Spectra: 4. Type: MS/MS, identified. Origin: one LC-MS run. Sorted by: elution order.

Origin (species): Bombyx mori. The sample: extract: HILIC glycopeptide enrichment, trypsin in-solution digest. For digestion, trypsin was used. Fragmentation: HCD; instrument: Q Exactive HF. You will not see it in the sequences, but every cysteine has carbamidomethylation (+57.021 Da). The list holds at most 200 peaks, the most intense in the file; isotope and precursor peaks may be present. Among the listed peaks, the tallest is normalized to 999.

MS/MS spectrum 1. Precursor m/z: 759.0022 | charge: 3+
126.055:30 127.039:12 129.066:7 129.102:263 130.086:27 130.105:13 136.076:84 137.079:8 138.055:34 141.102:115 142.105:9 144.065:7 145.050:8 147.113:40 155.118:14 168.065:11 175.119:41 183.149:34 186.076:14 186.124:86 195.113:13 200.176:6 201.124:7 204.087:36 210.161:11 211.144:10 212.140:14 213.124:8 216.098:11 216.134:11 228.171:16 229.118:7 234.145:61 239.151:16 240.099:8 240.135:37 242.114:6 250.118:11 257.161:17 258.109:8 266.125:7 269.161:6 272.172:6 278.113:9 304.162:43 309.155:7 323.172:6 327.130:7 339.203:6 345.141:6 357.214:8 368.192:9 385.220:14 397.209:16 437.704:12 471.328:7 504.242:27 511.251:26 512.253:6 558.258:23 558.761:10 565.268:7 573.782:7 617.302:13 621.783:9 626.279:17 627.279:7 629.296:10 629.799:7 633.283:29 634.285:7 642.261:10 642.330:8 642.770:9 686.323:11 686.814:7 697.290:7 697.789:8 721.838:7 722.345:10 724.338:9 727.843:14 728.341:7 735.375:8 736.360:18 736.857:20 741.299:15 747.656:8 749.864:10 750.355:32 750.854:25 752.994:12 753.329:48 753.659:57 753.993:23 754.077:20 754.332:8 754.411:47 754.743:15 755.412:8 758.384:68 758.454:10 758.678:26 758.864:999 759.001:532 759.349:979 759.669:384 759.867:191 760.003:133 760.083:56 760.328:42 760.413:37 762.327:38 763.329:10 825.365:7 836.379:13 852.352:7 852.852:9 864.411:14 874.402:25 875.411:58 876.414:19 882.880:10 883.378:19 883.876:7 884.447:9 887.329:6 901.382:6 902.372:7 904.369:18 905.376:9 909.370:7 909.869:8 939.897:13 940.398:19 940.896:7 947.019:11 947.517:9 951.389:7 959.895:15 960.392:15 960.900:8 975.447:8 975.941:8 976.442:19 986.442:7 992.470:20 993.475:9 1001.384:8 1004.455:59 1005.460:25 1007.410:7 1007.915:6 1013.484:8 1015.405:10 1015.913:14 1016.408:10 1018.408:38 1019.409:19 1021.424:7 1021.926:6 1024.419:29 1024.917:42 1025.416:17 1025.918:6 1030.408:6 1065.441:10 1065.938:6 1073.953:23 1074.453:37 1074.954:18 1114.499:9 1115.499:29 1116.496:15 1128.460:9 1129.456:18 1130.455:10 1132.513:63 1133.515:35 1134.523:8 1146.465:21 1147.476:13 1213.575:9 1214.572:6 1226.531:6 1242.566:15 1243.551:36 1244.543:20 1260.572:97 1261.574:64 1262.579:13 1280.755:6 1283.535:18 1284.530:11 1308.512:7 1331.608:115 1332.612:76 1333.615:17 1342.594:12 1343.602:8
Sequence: KVETNYEQHQNYDDNYSK
Probability correct: 0.99
Mass error: +1.0 ppm; Matched intensity: 28%; Bond coverage: 16 of 17
Labelled peaks:
mz,ion
147.113,y1
234.145,y2
397.209,y3
511.251,y4
626.279,y5
741.299,y6
904.369,y7
1018.408,y8
1146.465,y9
1283.535,y10
852.352,y13 2+
909.370,y14 2+
959.895,y15 2+
1024.419,y16 2+
1073.953,y17 2+
228.171,b2
357.214,b3
864.411,b7
992.470,b8
565.268,b9 2+
629.296,b10 2+
686.323,b11 2+
825.365,b13 2+
882.880,b14 2+
939.897,b15 2+
1021.424,b16 2+
129.102,y1-H2O
130.086,y1-NH3
216.134,y2-H2O
1001.384,y8-NH3
1128.460,y9-H2O
697.290,y11-H2O 2+
697.789,y11-NH3 2+
951.389,y15-NH3 2+
1015.405,y16-H2O 2+
1015.913,y16-NH3 2+
1065.441,y17-NH3 2+
210.161,b2-H2O
211.144,b2-NH3
339.203,b3-H2O
975.447,b8-NH3
200.176,a2
752.994,parent-H2O 3+
753.329,parent-NH3 3+
759.001,parent 3+
327.130,internal ETN-H2O
345.141,internal ETN
136.076,Y immonium
130.105,y1-H2O isotope
137.079,Y immonium isotope
512.253,y4 isotope
627.279,y5 isotope
629.799,b10 2+ isotope
753.659,parent-NH3 3+ isotope
753.993,parent-NH3 3+ 2nd isotope
754.332,parent-NH3 3+ 3rd isotope
852.852,y13 2+ isotope
883.378,b14 2+ isotope
883.876,b14 2+ 2nd isotope
905.376,y7 isotope
909.869,y14 2+ isotope
940.398,b15 2+ isotope
940.896,b15 2+ 2nd isotope
960.392,y15 2+ isotope
960.900,y15 2+ 2nd isotope
993.475,b8 isotope
1016.408,y16-NH3 2+ isotope
1019.409,y8 isotope
1021.926,b16 2+ isotope
1024.917,y16 2+ isotope
1025.416,y16 2+ 2nd isotope
1025.918,y16 2+ 3rd isotope
1065.938,y17-NH3 2+ isotope
1074.453,y17 2+ isotope
1074.954,y17 2+ 2nd isotope
1147.476,y9 isotope
1284.530,y10 isotope

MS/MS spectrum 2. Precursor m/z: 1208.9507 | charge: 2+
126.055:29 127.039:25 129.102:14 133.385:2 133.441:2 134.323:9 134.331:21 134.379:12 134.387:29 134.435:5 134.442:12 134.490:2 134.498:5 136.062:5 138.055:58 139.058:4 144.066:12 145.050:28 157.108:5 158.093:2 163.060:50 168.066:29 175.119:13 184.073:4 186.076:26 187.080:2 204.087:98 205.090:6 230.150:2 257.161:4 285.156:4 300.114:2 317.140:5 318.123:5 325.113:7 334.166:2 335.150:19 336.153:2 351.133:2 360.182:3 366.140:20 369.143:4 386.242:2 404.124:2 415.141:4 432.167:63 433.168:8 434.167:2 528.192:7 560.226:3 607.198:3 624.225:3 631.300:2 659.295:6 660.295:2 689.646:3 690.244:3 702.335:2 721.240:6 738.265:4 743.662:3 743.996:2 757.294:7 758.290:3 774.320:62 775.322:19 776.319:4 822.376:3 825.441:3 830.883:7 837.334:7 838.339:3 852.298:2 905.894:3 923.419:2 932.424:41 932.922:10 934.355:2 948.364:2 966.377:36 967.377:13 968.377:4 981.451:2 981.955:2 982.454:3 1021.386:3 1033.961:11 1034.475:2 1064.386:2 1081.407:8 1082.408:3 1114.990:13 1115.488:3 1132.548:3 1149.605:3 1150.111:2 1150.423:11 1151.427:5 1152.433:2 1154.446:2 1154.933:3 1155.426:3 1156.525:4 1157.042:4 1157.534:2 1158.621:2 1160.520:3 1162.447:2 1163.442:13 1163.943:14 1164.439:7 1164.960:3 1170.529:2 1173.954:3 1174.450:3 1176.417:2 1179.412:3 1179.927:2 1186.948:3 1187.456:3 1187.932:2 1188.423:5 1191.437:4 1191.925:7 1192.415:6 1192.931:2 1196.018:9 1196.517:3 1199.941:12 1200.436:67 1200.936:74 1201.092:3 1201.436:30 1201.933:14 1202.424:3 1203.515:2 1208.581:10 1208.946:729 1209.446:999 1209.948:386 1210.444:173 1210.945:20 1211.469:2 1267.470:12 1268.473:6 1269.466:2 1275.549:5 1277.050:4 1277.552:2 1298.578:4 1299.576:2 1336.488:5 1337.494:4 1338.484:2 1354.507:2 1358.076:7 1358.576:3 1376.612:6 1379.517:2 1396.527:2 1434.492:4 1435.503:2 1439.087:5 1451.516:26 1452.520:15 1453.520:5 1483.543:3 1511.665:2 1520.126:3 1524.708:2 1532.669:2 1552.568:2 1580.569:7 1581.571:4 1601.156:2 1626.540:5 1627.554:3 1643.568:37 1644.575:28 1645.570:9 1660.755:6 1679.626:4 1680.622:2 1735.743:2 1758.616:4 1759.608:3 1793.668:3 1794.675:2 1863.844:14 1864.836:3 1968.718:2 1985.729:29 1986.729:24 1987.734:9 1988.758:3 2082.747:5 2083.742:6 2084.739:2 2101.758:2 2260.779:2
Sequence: RCDGAVDCSEGEDEVNCECR
Probability correct: 0.99
Mass error: +3.5 ppm; Matched intensity: 77%; Bond coverage: 16 of 19
Labelled peaks:
mz,ion
175.119,y1
335.150,y2
624.225,y4
738.265,y5
837.334,y6
966.377,y7
1081.407,y8
1267.470,y10
1483.543,y12
1643.568,y13
1758.616,y14
1985.729,y17
2260.779,y19
317.140,b2
432.167,b3
560.226,b5
659.295,b6
774.320,b7
934.355,b8
1021.386,b9
1150.423,b10
1336.488,b12
1451.516,b13
1580.569,b14
1679.626,b15
1793.668,b16
2082.747,b18
157.108,y1-H2O
158.093,y1-NH3
318.123,y2-NH3
607.198,y4-NH3
721.240,y5-NH3
948.364,y7-H2O
1064.386,y8-NH3
690.244,y11-NH3 2+
1626.540,y13-NH3
1968.718,y17-NH3
300.114,b2-NH3
415.141,b3-NH3
757.294,b7-NH3
1434.492,b13-NH3
631.300,a6
1552.568,a14
1199.941,parent-H2O 2+
1200.436,parent-NH3 2+
1208.946,parent 2+
404.124,internal NCE
336.153,y2 isotope
433.168,b3 isotope
660.295,b6 isotope
775.322,b7 isotope
776.319,b7 2nd isotope
838.339,y6 isotope
967.377,y7 isotope
968.377,y7 2nd isotope
1082.408,y8 isotope
1151.427,b10 isotope
1152.433,b10 2nd isotope
1200.936,parent-NH3 2+ isotope
1201.436,parent-NH3 2+ 2nd isotope
1201.933,parent-NH3 2+ 3rd isotope
1209.446,parent 2+ isotope
1209.948,parent 2+ 2nd isotope
1210.444,parent 2+ 3rd isotope
1268.473,y10 isotope
1269.466,y10 2nd isotope
1337.494,b12 isotope
1435.503,b13-NH3 isotope
1452.520,b13 isotope
1453.520,b13 2nd isotope
1581.571,b14 isotope
1627.554,y13-NH3 isotope
1644.575,y13 isotope
1645.570,y13 2nd isotope
1680.622,b15 isotope
1759.608,y14 isotope
1794.675,b16 isotope
1986.729,y17 isotope
1987.734,y17 2nd isotope
2083.742,b18 isotope
2084.739,b18 2nd isotope

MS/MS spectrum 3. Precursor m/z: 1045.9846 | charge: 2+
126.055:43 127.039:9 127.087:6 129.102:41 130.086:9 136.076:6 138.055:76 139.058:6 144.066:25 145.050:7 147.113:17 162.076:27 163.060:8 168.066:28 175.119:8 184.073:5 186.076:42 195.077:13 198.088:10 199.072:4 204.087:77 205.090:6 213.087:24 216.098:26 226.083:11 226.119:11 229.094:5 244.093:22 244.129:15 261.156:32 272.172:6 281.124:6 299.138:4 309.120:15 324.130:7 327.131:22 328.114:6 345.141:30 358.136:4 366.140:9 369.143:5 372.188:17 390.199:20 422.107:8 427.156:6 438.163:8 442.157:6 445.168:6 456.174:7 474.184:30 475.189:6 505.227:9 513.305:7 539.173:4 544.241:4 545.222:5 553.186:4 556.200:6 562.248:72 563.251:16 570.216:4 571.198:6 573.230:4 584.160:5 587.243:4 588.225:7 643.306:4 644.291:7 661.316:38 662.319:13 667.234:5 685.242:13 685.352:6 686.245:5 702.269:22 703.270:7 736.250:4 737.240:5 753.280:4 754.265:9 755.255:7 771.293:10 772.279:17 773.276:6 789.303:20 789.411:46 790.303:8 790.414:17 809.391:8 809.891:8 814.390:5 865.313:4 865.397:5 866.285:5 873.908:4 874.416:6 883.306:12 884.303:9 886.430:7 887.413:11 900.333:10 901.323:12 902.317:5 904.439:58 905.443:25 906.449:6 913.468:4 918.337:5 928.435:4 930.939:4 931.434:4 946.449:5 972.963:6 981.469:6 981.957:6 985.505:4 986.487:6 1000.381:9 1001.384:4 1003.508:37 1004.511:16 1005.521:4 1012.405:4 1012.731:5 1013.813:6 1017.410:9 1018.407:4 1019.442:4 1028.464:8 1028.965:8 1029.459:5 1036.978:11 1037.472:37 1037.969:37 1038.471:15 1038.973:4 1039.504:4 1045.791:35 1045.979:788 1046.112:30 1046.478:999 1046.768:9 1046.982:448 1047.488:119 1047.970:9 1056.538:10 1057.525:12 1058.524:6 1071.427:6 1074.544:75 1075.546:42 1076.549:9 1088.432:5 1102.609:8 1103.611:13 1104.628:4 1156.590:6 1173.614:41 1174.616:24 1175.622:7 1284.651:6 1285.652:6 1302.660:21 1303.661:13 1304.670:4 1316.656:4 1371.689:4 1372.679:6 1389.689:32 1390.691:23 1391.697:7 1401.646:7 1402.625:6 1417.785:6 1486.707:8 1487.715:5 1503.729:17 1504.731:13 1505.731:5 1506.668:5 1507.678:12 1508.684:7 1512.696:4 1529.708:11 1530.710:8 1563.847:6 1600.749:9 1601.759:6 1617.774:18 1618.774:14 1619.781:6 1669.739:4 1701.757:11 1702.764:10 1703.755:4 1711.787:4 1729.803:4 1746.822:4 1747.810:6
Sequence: (+42.01)-STNENNSEVAVDKVGDENK
Probability correct: 0.99
Mass error: +7.0 ppm; Matched intensity: 82%; Bond coverage: 17 of 18; From protein: Uncharacterized protein (101744904, A0A8R1WIU2); Location: 2-20; Protein's organism: Bombyx mori
Labelled peaks:
mz,ion
147.113,y1
261.156,y2
390.199,y3
505.227,y4
562.248,y5
661.316,y6
789.411,y7
904.439,y8
1003.508,y9
1074.544,y10
1173.614,y11
1302.660,y12
1389.689,y13
1503.729,y14
1617.774,y15
809.391,y15 2+
1746.822,y16
873.908,y16 2+
930.939,y17 2+
345.141,b3
474.184,b4
588.225,b5
702.269,b6
789.303,b7
918.337,b8
1017.410,b9
1529.708,b14
1701.757,b16
129.102,y1-H2O
130.086,y1-NH3
244.129,y2-NH3
372.188,y3-H2O
544.241,y5-H2O
545.222,y5-NH3
643.306,y6-H2O
644.291,y6-NH3
886.430,y8-H2O
887.413,y8-NH3
985.505,y9-H2O
986.487,y9-NH3
1056.538,y10-H2O
1057.525,y10-NH3
1156.590,y11-NH3
1284.651,y12-H2O
1371.689,y13-H2O
1486.707,y14-NH3
1600.749,y15-NH3
1729.803,y16-NH3
865.397,y16-NH3 2+
213.087,b2-H2O
327.131,b3-H2O
328.114,b3-NH3
456.174,b4-H2O
570.216,b5-H2O
571.198,b5-NH3
685.242,b6-NH3
771.293,b7-H2O
772.279,b7-NH3
900.333,b8-H2O
901.323,b8-NH3
1000.381,b9-NH3
1071.427,b10-NH3
1512.696,b14-NH3
1036.978,parent-H2O 2+
1037.472,parent-NH3 2+
1045.979,parent 2+
198.088,internal TN-H2O
216.098,internal TN
226.083,internal NE-H2O
229.094,internal NN
244.093,internal NE
358.136,internal NEN
445.168,internal ENNS
475.189,b4 isotope
563.251,y5 isotope
662.319,y6 isotope
686.245,b6-NH3 isotope
703.270,b6 isotope
773.276,b7-NH3 isotope
790.303,b7 isotope
790.414,y7 isotope
809.891,y15 2+ isotope
874.416,y16 2+ isotope
905.443,y8 isotope
906.449,y8 2nd isotope
931.434,y17 2+ isotope
1001.384,b9-NH3 isotope
1004.511,y9 isotope
1005.521,y9 2nd isotope
1018.407,b9 isotope
1037.969,parent-NH3 2+ isotope
1038.471,parent-NH3 2+ 2nd isotope
1038.973,parent-NH3 2+ 3rd isotope
1046.478,parent 2+ isotope
1046.982,parent 2+ 2nd isotope
1047.488,parent 2+ 3rd isotope
1058.524,y10-NH3 isotope
1075.546,y10 isotope
1076.549,y10 2nd isotope
1174.616,y11 isotope
1175.622,y11 2nd isotope
1285.652,y12-H2O isotope
1303.661,y12 isotope
1304.670,y12 2nd isotope
1390.691,y13 isotope
1391.697,y13 2nd isotope
1487.715,y14-NH3 isotope
1504.731,y14 isotope
1505.731,y14 2nd isotope
1530.710,b14 isotope
1601.759,y15-NH3 isotope
1618.774,y15 isotope
1619.781,y15 2nd isotope
1702.764,b16 isotope
1703.755,b16 2nd isotope

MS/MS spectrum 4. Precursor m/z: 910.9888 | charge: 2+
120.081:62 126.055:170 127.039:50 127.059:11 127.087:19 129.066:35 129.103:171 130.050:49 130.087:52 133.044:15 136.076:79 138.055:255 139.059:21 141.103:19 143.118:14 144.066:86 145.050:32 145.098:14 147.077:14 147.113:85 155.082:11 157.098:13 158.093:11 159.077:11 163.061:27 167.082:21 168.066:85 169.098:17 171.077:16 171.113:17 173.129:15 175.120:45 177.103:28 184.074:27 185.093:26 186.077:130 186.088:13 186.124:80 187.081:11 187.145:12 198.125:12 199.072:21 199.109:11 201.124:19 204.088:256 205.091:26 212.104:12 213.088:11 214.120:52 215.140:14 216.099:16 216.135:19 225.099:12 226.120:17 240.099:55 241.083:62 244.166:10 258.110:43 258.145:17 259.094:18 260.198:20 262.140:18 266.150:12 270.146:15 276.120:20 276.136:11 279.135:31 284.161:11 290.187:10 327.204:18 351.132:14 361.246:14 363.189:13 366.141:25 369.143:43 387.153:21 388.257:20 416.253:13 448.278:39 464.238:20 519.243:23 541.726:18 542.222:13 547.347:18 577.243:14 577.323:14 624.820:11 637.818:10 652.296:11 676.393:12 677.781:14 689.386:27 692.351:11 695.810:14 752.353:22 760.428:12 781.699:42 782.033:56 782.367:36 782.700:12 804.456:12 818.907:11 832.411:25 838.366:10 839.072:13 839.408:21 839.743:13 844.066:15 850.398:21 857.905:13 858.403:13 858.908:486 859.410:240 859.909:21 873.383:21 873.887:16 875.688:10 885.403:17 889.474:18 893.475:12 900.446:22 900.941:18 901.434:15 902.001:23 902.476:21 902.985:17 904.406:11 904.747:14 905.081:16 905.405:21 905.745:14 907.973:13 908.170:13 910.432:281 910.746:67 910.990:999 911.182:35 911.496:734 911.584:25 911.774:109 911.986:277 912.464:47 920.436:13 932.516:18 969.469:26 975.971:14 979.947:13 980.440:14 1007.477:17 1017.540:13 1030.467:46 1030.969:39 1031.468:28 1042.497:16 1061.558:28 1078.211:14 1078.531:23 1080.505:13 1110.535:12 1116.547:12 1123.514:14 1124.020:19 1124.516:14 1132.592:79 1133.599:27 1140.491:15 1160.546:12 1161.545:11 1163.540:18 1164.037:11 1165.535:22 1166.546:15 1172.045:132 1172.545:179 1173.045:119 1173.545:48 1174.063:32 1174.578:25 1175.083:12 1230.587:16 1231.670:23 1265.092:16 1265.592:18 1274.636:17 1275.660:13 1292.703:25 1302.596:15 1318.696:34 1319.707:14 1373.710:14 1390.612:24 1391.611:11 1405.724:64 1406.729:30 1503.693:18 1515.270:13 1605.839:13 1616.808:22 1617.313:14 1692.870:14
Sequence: KSSISSVAEQQEVSTLK
Probability correct: 0.90
Mass error: +5.7 ppm; Matched intensity: 31%; Bond coverage: 15 of 16; From protein: Hemolin (A0A8R2M820); Location: 1647-1663; Protein's organism: Bombyx mori
Labelled peaks:
mz,ion
147.113,y1
260.198,y2
361.246,y3
448.278,y4
547.347,y5
676.393,y6
804.456,y7
932.516,y8
1061.558,y9
1132.592,y10
1231.670,y11
1318.696,y12
1405.724,y13
1605.839,y15
1692.870,y16
216.135,b2
416.253,b4
689.386,b7
760.428,b8
889.474,b9
1274.636,b12
637.818,b12 2+
1373.710,b13
129.103,y1-H2O
130.087,y1-NH3
198.125,b2-H2O
199.109,b2-NH3
388.257,a4
902.476,parent-NH3 2+
910.990,parent 2+
902.985,parent-NH3 2+ isotope
911.496,parent 2+ isotope
1133.599,y10 isotope
1319.707,y12 isotope
1406.729,y13 isotope